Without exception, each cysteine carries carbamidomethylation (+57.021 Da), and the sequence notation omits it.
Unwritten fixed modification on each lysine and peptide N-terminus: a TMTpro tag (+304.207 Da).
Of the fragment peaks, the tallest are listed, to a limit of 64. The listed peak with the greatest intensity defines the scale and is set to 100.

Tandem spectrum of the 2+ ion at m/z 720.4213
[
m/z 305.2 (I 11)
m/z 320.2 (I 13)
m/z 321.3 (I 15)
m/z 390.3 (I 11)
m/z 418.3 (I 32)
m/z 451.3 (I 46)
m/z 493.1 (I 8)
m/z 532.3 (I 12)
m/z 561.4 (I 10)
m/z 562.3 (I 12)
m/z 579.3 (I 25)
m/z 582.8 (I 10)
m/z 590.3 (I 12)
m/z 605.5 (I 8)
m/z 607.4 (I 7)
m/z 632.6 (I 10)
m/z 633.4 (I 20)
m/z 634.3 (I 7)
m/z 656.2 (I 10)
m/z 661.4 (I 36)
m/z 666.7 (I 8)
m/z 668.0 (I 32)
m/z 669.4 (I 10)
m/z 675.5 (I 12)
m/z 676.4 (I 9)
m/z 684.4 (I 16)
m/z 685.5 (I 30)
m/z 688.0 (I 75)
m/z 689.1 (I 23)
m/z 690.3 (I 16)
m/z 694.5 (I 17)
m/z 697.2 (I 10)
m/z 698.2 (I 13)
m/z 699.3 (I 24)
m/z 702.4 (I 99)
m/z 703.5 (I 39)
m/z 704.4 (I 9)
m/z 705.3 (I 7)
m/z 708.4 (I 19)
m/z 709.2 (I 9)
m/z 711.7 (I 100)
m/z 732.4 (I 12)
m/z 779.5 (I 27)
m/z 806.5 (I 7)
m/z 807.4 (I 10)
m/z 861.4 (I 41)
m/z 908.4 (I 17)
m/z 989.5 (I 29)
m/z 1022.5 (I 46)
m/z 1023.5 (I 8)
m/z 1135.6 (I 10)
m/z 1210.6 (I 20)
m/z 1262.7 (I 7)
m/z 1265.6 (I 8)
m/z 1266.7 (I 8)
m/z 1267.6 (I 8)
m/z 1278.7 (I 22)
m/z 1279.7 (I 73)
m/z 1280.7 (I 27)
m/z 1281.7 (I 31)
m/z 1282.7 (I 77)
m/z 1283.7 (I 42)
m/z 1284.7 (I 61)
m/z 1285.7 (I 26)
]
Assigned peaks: 711.7 is precursor-H2O 2+ | 451.3 is y1 | 1022.5 is y6 | 861.4 is b5 | 661.4 is b3 | 418.3 is b1 | 989.5 is b6 | 779.5 is y4 | 579.3 is y2 | 633.4 is a3 | 708.4 is y3 | 908.4 is y5 | 562.3 is y2-NH3 | 532.3 is b2 | 732.4 is b4 | 390.3 is a1 | 561.4 is y2-H2O | 1023.5 is y6 13C
Peptide candidates:
- LNEAEQK (confidence 99%)
PTMs: only the fixed ones; Elemental formula: C50[13C]14H108N12[15N]4O20; Theoretical neutral mass: 1438.8277 Da; Precursor mass error: +0.2 ppm; Cleavages seen: 6 of 6; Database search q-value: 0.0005; Protein: Structural maintenance of chromosomes protein 6 (SMC6, Q96SB8); Organism: Homo sapiens; Stretches of unproven order: none

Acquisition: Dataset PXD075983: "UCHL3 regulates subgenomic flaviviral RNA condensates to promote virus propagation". The sample derives from Homo sapiens. Recorded for this sample: strain: HEK293; material: streptavidin pulldown of cell lysate; extract: biotinylated proteins (BASU proximity labelling, streptavidin enrichment); mixed conditions: ZIKV sfRNA-BoxB or control RNA motif, Zika virus or mock infection. Proteolysis: trypsin. Acquisition: CID on Q Exactive HF. Low-resolution MS/MS; allow 0.5 m/z on fragment masses.